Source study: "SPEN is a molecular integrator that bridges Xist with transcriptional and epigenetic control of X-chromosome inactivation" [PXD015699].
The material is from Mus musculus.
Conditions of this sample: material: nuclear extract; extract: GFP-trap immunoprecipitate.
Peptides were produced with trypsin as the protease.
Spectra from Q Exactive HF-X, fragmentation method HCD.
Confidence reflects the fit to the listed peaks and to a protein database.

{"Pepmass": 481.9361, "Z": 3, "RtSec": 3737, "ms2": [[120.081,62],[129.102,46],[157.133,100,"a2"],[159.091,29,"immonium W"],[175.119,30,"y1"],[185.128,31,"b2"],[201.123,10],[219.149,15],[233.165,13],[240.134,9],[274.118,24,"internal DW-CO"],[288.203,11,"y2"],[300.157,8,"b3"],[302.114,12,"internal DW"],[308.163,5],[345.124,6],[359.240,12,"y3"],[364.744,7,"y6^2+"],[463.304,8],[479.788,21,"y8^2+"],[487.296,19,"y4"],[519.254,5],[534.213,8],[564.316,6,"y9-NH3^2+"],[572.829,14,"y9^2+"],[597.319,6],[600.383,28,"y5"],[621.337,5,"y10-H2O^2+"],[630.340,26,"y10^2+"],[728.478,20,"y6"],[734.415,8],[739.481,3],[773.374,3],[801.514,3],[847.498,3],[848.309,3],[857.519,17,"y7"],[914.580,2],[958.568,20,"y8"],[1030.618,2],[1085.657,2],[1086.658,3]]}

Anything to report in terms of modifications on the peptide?
No, nothing to report.

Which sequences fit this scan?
{"ALDWTEKLQALR": "99%"}

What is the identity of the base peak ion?
m/z: 157.133 | Ion: a2 | Description: the first 2 residues (AL), charge 1+, minus CO

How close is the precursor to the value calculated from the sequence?
m/z (calc) = 481.9367; error = -1.2 ppm.

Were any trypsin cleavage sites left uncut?
Missed cleavages: 1; C-terminal to K7.